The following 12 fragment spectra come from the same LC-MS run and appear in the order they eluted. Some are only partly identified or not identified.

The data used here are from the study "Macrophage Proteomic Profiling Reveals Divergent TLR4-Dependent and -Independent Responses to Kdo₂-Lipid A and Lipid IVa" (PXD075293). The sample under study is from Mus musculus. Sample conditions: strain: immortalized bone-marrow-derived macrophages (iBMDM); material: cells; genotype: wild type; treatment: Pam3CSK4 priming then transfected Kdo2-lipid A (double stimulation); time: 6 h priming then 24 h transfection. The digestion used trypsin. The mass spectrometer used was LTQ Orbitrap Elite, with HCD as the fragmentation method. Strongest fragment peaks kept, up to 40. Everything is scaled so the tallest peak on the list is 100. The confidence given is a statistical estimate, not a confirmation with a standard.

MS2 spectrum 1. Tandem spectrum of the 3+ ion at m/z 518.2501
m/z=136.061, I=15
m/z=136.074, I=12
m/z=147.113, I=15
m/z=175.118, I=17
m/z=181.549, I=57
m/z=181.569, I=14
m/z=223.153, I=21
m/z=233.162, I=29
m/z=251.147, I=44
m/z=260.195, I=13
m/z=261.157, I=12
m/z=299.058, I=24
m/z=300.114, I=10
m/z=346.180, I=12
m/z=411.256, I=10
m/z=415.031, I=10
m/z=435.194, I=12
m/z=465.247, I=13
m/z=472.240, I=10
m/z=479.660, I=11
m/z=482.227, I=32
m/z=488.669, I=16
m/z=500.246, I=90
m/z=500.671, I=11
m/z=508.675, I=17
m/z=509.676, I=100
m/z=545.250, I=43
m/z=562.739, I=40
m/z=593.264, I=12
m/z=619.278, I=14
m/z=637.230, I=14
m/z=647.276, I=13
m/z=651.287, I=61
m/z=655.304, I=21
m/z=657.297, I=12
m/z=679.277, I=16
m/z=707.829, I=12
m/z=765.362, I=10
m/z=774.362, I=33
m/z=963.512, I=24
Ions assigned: {"136.074": "Imm-Y", "175.118": "y(1)", "223.153": "a(2)", "251.147": "b(2)", "346.180": "y(4)", "435.194": "internal DYR", "545.250": "y(10)^2", "651.287": "y(12)^2", "655.304": "y(7)", "707.829": "y(13)^2", "765.362": "b(6)-NH3"}
Suggested sequence: HLPDYRDPPDGGGR via the M+1 peak 0.90

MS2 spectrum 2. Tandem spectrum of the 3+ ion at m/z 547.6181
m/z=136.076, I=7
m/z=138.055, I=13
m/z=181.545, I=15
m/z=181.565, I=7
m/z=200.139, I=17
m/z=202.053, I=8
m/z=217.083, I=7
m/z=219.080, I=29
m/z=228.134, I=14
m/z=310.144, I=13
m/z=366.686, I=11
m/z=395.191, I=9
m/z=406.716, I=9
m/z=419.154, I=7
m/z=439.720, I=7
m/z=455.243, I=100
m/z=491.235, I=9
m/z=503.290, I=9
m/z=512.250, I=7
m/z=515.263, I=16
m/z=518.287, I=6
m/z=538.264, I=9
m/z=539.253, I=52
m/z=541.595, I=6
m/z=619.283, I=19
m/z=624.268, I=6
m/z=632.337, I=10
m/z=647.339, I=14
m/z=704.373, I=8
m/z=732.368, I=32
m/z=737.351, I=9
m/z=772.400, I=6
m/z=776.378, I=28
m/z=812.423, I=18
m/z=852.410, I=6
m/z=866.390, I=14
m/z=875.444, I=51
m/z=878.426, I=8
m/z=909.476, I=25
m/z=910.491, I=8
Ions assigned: {"310.144": "b(6)^2", "366.686": "b(7)^2", "395.191": "b(4)", "406.716": "y(7)^2", "455.243": "y(8)^2", "515.263": "y(14)^3", "619.283": "b(6)", "704.373": "a(7)", "732.368": "b(7)", "772.400": "y(14)^2", "812.423": "y(7)", "909.476": "y(8)"}
Suggested sequence: PPAESHLPPESQPVR 0.85

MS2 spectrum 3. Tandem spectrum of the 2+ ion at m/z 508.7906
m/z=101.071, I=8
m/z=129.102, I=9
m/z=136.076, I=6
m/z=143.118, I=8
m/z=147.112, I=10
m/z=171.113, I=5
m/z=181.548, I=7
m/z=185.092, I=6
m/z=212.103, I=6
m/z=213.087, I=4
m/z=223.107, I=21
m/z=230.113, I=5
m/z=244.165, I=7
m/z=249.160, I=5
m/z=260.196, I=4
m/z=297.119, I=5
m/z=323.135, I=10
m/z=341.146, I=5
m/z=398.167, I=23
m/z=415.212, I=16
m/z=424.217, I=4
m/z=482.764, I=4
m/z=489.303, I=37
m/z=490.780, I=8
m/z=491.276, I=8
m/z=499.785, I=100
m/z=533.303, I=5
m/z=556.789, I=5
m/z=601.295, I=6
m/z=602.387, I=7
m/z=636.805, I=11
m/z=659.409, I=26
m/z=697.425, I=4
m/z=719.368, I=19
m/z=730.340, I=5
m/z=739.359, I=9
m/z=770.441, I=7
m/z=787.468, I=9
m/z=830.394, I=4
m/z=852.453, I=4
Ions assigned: {"101.071": "a(1)", "129.102": "y(1)-H2O", "143.118": "internal GL-CO", "147.112": "y(1)", "171.113": "internal GL", "212.103": "b(2)-H2O", "213.087": "b(2)-NH3", "230.113": "b(2)", "260.196": "y(2)", "341.146": "b(3)-NH3", "398.167": "b(4)-NH3", "489.303": "y(5)", "499.785": "precursor-H2O^2", "602.387": "y(6)", "659.409": "y(7)", "770.441": "y(8)-NH3", "787.468": "y(8)", "852.453": "b(9)-H2O"}
Suggested sequence: QTQGLGTALK 0.99

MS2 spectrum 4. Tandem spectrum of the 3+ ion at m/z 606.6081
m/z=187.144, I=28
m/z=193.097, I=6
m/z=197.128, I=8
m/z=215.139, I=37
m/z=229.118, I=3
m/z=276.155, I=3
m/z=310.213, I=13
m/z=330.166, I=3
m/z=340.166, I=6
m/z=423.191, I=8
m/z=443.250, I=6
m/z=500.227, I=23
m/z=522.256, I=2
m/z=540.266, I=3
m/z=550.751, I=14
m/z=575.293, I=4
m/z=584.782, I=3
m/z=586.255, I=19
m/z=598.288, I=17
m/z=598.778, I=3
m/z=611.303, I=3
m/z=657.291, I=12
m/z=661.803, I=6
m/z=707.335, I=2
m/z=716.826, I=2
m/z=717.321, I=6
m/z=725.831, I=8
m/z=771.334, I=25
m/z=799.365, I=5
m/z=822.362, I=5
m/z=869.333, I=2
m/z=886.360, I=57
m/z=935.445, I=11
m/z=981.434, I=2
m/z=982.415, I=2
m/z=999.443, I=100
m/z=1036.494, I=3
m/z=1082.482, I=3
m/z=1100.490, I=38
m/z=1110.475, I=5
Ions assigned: {"193.097": "a(1)", "340.166": "a(2)", "586.255": "y(5)-H2O", "598.778": "b(9)-H2O^2", "661.803": "y(11)^2", "716.826": "y(12)-H2O^2", "717.321": "y(12)-NH3^2", "725.831": "y(12)^2", "799.365": "y(13)^2"}
Suggested sequence: [+57.0215]-YFQFQEEGKEGENR 0.40

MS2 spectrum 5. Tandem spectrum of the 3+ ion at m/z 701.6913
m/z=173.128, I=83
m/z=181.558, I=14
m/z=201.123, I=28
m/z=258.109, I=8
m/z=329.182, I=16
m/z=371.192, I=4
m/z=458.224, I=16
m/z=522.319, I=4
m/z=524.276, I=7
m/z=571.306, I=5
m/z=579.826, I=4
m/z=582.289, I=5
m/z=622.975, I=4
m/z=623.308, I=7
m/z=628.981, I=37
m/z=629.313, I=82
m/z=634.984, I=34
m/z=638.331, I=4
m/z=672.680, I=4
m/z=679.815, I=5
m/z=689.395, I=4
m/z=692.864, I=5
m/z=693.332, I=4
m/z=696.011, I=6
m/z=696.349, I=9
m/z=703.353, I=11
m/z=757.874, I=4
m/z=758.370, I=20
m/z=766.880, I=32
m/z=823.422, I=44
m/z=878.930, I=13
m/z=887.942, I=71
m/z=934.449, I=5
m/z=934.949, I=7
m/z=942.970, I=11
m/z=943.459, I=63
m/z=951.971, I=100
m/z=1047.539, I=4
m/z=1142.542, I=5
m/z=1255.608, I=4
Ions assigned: {"173.128": "a(2)", "201.123": "b(2)", "258.109": "internal QE", "329.182": "b(3)", "371.192": "internal IQE", "458.224": "b(4)", "524.276": "y(8)^2", "571.306": "b(5)", "634.984": "y(15)^3", "638.331": "y(10)^2", "672.680": "y(16)^3", "689.395": "y(5)", "696.011": "precursor-NH3^3", "696.349": "precursor-NH3^3+i", "757.874": "y(12)-H2O^2", "758.370": "y(12)-NH3^2", "766.880": "y(12)^2", "823.422": "y(13)^2", "878.930": "y(14)-H2O^2", "887.942": "y(14)^2", "942.970": "y(15)-H2O^2", "943.459": "y(15)-NH3^2", "951.971": "y(15)^2", "1047.539": "y(8)"}
Suggested sequence: SIQEIQELDKDDE[+57.0215]SLRK 0.20; else SIQEIQELDK[+57.0215]DDESLRK 0.05

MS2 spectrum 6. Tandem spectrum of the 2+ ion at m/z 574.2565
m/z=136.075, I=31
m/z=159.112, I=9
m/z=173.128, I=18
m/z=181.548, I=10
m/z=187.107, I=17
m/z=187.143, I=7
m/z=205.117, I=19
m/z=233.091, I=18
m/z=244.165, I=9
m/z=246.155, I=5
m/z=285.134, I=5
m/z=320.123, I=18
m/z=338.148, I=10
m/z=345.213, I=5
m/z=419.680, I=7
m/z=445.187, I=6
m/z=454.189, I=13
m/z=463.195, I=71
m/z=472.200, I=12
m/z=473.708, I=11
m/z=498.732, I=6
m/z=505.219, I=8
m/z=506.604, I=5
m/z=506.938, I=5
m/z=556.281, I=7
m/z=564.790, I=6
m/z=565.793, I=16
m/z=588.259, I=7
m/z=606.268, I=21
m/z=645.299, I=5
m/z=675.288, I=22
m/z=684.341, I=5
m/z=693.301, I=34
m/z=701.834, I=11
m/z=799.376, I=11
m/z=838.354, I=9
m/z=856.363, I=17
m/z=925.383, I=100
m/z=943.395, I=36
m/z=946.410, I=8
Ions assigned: {"136.075": "Imm-Y", "187.107": "y(2)-H2O", "205.117": "y(2)", "285.134": "b(2)", "338.148": "b(6)-H2O^2", "419.680": "b(7)-H2O^2", "463.195": "b(8)-H2O^2", "472.200": "b(8)^2", "505.219": "b(4)", "588.259": "b(5)-H2O", "606.268": "b(5)", "675.288": "b(6)-H2O", "693.301": "b(6)", "838.354": "b(7)-H2O", "856.363": "b(7)", "925.383": "b(8)-H2O", "943.395": "b(8)"}
Suggested sequence: HFGYTSYSVS 0.99

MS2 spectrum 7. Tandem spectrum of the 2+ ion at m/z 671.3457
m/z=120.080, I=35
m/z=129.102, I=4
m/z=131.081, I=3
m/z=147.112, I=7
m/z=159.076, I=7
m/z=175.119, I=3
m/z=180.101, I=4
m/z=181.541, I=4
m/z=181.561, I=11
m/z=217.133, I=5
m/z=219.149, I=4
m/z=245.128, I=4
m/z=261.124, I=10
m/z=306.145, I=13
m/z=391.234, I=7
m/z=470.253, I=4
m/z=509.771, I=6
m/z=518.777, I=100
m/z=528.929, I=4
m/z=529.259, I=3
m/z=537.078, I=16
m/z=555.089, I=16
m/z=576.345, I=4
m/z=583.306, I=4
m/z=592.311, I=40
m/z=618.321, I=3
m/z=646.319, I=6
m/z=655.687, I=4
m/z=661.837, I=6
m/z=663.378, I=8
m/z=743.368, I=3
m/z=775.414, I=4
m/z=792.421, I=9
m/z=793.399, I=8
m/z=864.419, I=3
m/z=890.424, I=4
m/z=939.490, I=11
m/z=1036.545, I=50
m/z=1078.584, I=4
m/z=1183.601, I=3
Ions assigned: {"120.080": "Imm-F", "129.102": "y(1)-H2O", "131.081": "a(2)", "147.112": "y(1)", "159.076": "b(2)", "217.133": "internal FP-CO", "245.128": "internal FP", "306.145": "b(3)", "391.234": "y(3)", "470.253": "y(8)^2", "509.771": "y(9)-H2O^2", "518.777": "y(9)^2", "576.345": "y(5)", "583.306": "y(10)-H2O^2", "592.311": "y(10)^2", "646.319": "internal PFESGK", "663.378": "y(6)", "792.421": "y(7)", "939.490": "y(8)", "1036.545": "y(9)", "1183.601": "y(10)"}
Suggested sequence: SAFPFESGKPFK 0.99

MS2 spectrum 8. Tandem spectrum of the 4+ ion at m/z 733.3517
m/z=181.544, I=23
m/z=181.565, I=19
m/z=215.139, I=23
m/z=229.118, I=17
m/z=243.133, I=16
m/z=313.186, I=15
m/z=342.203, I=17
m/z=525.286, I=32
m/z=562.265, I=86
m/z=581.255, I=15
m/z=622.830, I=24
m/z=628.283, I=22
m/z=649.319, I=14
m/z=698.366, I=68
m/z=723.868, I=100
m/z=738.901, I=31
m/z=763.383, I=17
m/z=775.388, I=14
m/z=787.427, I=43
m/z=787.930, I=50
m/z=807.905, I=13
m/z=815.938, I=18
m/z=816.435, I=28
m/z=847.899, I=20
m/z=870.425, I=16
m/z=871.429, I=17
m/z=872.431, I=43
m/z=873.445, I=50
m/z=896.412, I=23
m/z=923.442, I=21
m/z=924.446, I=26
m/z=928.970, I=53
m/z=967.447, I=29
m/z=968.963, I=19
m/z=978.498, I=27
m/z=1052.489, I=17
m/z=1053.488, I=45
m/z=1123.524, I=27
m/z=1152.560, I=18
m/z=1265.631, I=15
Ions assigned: {"525.286": "y(14)^3", "738.901": "y(13)^2", "787.427": "y(14)^2", "787.930": "y(14)^2+i", "815.938": "y(15)^2", "816.435": "y(15)^2+i", "873.445": "y(16)^2", "928.970": "y(17)-H2O^2"}
Suggested sequence: IGEEQSPEDAEDGPPELLFIH[+57.0215]GGHTAK 0.15; else IGEEQSPEDAEDGPPELLFIHGGH[+57.0215]TAK 0.15; else IGEEQSPEDAEDGPPE[+57.0215]LLFIHGGHTAK 0.05

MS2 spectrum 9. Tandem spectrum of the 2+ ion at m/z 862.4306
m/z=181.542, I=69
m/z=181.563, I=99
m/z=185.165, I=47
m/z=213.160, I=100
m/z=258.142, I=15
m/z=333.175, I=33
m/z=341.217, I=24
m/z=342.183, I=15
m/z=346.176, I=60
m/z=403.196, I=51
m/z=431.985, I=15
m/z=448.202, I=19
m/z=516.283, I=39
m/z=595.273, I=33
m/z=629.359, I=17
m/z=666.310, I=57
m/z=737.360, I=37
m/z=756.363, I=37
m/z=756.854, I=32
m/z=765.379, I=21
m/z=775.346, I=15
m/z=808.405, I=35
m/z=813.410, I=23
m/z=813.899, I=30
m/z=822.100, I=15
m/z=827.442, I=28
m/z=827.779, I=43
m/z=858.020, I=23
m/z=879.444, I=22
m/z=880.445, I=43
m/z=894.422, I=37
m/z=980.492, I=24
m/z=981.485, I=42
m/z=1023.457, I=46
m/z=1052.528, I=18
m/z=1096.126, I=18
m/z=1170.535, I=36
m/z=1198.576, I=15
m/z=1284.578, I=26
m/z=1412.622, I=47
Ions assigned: {"185.165": "a(2)", "213.160": "b(2)", "333.175": "y(2)", "341.217": "internal LVGA", "448.202": "y(3)", "595.273": "y(4)", "666.310": "y(5)", "756.363": "y(13)^2", "765.379": "y(6)", "813.410": "b(8)-NH3", "894.422": "y(7)", "1023.457": "y(8)", "1170.535": "y(9)", "1284.578": "y(10)", "1412.622": "y(12)"}
Suggested sequence: VLVGANFEEVAFDE[+57.0215]K 0.55; else VLVGANFEEVAFD[+57.0215]EK 0.10; else VLVGANFEEVAFDEK[+57.0215] 0.05

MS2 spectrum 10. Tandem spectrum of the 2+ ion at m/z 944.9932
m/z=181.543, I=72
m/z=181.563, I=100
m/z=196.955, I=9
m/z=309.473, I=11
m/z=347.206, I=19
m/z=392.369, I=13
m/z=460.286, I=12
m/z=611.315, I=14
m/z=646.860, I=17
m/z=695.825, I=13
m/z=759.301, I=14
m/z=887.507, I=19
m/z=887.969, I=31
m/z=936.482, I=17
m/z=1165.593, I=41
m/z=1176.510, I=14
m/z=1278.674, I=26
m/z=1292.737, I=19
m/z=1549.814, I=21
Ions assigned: {"347.206": "y(3)", "460.286": "y(4)", "611.315": "b(6)", "887.507": "y(8)", "887.969": "y(16)^2", "936.482": "precursor-NH3^2", "1165.593": "y(10)", "1278.674": "y(11)", "1549.814": "y(14)"}
Suggested sequence: NPQTGLIDYDQLALTAR 0.90

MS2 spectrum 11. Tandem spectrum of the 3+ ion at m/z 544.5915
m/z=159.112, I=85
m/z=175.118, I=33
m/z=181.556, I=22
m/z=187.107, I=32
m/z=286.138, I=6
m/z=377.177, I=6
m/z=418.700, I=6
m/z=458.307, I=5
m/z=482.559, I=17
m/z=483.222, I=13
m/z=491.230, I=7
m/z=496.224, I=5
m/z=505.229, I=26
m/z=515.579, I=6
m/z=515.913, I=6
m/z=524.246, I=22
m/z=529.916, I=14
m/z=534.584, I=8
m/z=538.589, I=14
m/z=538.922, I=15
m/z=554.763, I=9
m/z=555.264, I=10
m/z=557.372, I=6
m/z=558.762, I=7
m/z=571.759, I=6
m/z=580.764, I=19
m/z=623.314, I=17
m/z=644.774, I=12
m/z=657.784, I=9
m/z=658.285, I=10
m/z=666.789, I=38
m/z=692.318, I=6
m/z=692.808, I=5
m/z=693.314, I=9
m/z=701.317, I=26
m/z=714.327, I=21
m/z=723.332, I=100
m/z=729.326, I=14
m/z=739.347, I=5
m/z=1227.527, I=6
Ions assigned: {"159.112": "a(2)", "175.118": "y(1)", "187.107": "b(2)", "286.138": "internal LGD", "377.177": "y(3)", "482.559": "y(13)^3", "515.579": "y(14)^3", "515.913": "y(14)^3+i", "524.246": "y(4)", "538.589": "precursor-H2O^3", "538.922": "precursor-H2O^3+i", "571.759": "y(10)-H2O^2", "580.764": "y(10)^2", "623.314": "y(5)", "657.784": "y(12)-H2O^2", "658.285": "y(12)-H2O^2+i", "666.789": "y(12)^2", "714.327": "y(13)-H2O^2", "723.332": "y(13)^2"}
Suggested sequence: SVLGDVGITEVFSDR with a calcium ion in place of two protons (+37.947 Da); the site is not settled 0.90

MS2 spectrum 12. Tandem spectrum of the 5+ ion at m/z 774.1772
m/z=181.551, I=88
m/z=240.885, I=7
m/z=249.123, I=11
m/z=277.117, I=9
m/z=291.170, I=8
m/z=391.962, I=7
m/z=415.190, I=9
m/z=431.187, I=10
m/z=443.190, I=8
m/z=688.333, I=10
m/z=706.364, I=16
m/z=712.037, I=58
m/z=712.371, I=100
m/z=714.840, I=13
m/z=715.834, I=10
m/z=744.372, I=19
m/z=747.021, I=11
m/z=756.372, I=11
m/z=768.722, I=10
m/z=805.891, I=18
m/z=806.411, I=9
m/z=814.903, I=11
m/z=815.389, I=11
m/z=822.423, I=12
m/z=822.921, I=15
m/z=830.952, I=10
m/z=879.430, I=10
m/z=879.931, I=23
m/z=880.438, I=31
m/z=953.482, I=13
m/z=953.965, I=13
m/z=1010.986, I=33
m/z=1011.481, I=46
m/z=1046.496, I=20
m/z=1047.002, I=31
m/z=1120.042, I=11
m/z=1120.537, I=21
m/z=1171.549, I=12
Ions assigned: {"249.123": "a(2)", "277.117": "b(2)", "714.840": "b(14)^2", "744.372": "y(13)^2", "747.021": "y(20)^3", "805.891": "b(16)-H2O^2", "814.903": "b(16)^2", "822.423": "y(15)^2", "822.921": "y(15)^2+i", "879.430": "b(17)-H2O^2", "879.931": "y(16)^2", "880.438": "y(16)^2+i", "953.482": "y(17)^2", "1010.986": "y(18)^2", "1011.481": "y(18)^2+i", "1046.496": "y(19)^2", "1047.002": "y(19)^2+i", "1120.042": "y(20)^2", "1120.537": "y(20)^2+i"}
Suggested sequence: FENAAAGNKPEAVEVTFADFDGVLYHISNPN[+0.9840]GDKTK 0.70; else FENAAAGNKPEAVEVTFADFDGVLYHISN[+0.9840]PNGDKTK 0.10